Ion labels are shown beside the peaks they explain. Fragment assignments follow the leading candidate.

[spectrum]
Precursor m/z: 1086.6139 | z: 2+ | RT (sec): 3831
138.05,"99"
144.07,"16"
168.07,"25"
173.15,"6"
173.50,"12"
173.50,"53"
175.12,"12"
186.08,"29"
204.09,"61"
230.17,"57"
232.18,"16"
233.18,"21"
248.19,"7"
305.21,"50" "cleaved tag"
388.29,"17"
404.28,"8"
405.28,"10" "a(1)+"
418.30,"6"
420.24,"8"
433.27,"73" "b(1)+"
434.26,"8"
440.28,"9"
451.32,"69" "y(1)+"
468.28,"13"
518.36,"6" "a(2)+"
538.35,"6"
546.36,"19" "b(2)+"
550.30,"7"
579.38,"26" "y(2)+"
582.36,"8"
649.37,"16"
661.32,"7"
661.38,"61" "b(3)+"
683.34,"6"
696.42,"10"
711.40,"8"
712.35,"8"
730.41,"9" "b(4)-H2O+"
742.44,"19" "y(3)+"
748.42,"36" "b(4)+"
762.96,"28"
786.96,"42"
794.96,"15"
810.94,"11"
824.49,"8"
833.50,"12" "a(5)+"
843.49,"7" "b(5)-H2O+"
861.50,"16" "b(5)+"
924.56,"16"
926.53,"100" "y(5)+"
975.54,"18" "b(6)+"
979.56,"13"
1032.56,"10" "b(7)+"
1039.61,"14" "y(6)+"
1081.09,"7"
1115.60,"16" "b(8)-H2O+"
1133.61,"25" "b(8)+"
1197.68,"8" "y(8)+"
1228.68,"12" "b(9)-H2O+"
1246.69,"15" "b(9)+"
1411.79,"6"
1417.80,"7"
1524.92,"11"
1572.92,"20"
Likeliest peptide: (tmtpro)-QIDSINGTLPSYQK(tmtpro)
Probability correct: 99%
Elemental formula: C84[13C]14H160N20[15N]4O30 | Error: +2.3 ppm | Backbone bonds with an ion: 12 of 13 | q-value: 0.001 | Observed mass: 2171.213 Da

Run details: The sample was sourced from Rattus norvegicus. Conditions of this sample: material: whole brain. Cleaved with trypsin. Precursors were fragmented using HCD; instrument: Orbitrap Fusion.